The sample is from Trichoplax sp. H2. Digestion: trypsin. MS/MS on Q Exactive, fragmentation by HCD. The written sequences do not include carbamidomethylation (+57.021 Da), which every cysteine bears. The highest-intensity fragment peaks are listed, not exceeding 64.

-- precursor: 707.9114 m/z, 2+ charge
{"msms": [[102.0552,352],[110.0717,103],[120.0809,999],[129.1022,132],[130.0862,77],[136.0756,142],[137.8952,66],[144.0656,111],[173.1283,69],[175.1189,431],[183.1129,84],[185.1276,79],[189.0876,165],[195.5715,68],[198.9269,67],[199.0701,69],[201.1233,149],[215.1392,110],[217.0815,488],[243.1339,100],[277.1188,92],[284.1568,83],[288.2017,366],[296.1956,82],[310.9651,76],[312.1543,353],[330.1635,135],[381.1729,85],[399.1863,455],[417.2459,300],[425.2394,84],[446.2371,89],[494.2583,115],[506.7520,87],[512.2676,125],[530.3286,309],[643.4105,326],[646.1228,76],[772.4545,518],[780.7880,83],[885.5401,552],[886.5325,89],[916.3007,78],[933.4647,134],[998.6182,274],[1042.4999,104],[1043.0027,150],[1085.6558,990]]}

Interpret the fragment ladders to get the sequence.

Precursor at m/z 707.9114 and 2+, hence neutral mass 1413.808 Da.

From the C-terminus, the y series, with water plus one proton (19.018) as its origin:
y1 175.1189: +156.1011 = R
y2 288.2017: +113.0828 = L/I
y3 417.2459: +129.0442 = E
y4 530.3286: +113.0827 = L/I
y5 643.4105: +113.0819 = L/I
y6 772.4545: +129.0440 = E
y7 885.5401: +113.0856 = L/I
y8 998.6182: +113.0781 = L/I
y9 1085.6558: +87.0376 = S
Taking the last y ion from MH+ leaves 329.16 = an unresolved gap

b series, reading in from the N-terminus, initial value a proton (1.007):
b2 217.0815: +216.0742 = a gap that could be D + T, or E + S
b3 330.1635: +113.0820 = L/I

Putting the steps together: [gap 216.0742]LSLLELLELR. This is not a full sequence. L = Leu or Ile.

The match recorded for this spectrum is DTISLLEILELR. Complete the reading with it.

The gap of 216.0742 is DT, calculated 216.075.
The peptide's calculated mass is 1413.808 Da.

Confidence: 99%
Annotated peaks:
1085.6558	y9
885.5401	y7
772.4545	y6
217.0815	b2
399.1863	b4-H2O
175.1189	y1
288.2017	y2
312.1543	b3-H2O
102.0552	E immonium
643.4105	y5
530.3286	y4
417.2459	y3
998.6182	y8
189.0876	a2
201.1233	int. IS
330.1635	b3
512.2676	b5-H2O
215.1392	int. TI
243.1339	int. LE
183.1129	int. IS-H2O
199.0701	b2-H2O
173.1283	int. IS-CO